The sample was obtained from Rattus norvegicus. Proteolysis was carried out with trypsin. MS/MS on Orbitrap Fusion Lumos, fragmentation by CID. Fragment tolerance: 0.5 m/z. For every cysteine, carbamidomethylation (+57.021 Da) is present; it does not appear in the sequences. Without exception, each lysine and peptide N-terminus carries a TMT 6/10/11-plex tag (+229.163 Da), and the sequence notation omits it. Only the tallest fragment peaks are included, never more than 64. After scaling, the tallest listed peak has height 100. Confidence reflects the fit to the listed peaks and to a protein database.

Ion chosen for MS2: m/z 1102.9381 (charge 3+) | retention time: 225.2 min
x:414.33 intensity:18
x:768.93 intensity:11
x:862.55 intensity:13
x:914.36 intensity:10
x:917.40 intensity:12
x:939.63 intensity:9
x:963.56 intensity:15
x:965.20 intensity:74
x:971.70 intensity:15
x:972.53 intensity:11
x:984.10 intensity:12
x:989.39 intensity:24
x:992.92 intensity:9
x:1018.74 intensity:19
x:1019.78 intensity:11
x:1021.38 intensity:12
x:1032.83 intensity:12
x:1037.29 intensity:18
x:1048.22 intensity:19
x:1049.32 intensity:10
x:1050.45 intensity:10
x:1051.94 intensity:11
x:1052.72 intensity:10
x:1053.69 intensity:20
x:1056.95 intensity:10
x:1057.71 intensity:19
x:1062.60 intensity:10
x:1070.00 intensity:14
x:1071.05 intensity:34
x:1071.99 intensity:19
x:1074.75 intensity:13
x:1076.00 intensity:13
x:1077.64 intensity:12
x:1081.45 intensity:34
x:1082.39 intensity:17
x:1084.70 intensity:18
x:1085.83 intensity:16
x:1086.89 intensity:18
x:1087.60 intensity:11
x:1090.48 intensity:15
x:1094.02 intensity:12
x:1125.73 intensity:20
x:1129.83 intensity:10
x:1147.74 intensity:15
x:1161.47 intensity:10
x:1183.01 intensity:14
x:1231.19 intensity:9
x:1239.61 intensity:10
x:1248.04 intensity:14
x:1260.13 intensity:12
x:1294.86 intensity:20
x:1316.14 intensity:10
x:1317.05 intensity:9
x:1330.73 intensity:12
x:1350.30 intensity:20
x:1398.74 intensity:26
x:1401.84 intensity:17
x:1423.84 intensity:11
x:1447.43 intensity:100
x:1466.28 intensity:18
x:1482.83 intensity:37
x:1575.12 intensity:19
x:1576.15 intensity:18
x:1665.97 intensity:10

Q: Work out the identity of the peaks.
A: 862.55 y3 +KEK, 1018.74 y5 +GV, 1147.74 y6 +E, 1294.86 y7 +F, 1423.84 y8 +E, 1665.97 y10 +EL, 939.63 y12^2+ +VL, 989.39 y13^2+ +V, 1090.48 y15^2+ +SD, 1125.73 y16^2+ +A, 1350.30 y20^2+, 1398.74 y21^2+ +P, 1447.43 y22^2+ +P, 965.20 y22^3+, 1482.83 y23^2+ +A, 414.33 b2 +IA, 1057.71 b8, 1330.73 b11 +ASD, 1401.84 b22^2+, 1466.28 b23^2+ +E, 1129.83 y6-18, 1081.45 y15-18^2+, 1019.78 y5 M+1

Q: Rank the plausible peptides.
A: IAPPGNYDASDVVLELEFEGVKEK (confident)

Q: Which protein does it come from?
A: V-type proton ATPase catalytic subunit A (Atp6v1a, A0A1W2Q641), residues 225 to 248.

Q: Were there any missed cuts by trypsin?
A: 1, after K22.

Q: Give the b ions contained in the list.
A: b2, b8, b11, b22 and b23.